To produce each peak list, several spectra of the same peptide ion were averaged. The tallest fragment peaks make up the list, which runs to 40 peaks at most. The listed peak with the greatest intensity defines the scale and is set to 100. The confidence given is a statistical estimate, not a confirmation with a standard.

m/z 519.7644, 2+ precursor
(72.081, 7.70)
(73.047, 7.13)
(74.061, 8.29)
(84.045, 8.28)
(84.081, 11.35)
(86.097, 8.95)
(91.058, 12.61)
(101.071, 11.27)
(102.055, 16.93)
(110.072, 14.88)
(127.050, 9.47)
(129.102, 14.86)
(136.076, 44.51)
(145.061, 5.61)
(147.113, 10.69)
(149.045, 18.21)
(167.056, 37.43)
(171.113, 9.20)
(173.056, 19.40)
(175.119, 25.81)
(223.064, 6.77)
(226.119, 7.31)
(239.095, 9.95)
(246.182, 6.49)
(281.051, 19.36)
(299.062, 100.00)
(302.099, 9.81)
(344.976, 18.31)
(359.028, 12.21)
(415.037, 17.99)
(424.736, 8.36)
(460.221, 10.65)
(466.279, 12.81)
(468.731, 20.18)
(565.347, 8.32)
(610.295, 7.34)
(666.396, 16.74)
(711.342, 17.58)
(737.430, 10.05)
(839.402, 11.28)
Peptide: GDEATVYKR
Conf.: confident, 99%
Mods: none; Chemical formula: C44H71N13O16; Backbone bonds with an ion: 6 of 8; Protein: Membrane-bound lysozyme inhibitor of C-type lysozyme (mliC, P28224); Residues whose order the peaks leave open: G1-D2, Y7-K8
Explained peaks: 136.076 = Y immonium; 175.119 = y1; 173.056 = b2; 102.055 = E immonium; 666.396 = y5; 466.279 = y3; 84.081 = K-NH3 immonium; 737.430 = y6; 302.099 = b3; 424.736 = y7-H2O++; 565.347 = y4; 74.061 = T immonium; 84.045 = E-H2O immonium; 72.081 = V immonium; 145.061 = a2

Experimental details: The sample is from Escherichia coli. Tandem mass spectra were obtained by HCD.